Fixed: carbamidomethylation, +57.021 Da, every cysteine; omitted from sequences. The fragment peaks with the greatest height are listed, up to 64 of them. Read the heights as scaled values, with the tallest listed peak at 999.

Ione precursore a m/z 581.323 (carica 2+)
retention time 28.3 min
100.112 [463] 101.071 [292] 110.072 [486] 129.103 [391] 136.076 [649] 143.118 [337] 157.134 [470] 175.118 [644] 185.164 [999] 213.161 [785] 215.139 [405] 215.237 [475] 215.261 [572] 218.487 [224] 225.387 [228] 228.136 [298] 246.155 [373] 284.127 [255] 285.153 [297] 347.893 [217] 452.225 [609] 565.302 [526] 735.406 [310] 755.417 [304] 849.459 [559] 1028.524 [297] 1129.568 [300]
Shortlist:
1) LAQNGLIYNR [very high]
PTMs: none
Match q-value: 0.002
Measured neutral mass: 1160.631 Da
Residues the ladder does not order: L1-Q3, G5-L6, Y8-N9
Assigned peaks: immonium Q 101.07, immonium Y 136.08, a2 157.13, y1 175.12, int(NGL) 285.15, y3 452.23, y4 565.30, y6 735.41, y7 849.46

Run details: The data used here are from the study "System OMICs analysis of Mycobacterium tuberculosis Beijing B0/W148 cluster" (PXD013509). The biological material was derived from Mycobacterium tuberculosis. Proteogenomic and multi-omics characterisation of Mycobacterium tuberculosis strain RUS_B0, a representative of the Beijing B0/W148 cluster, compared with reference strain H37Rv. Label-free proteomics of cultured cells was combined with genome and RNA-seq data to find expression differences, correct gene start sites and identify new genes; the H37Rv proteome came from a separate dataset. Recorded for this sample: material: cells; medium: Middlebrook 7H9 with OADC; extract: whole-cell lysate, in-gel trypsin digest. Digestion enzyme: trypsin. The measurements were made on Q Exactive.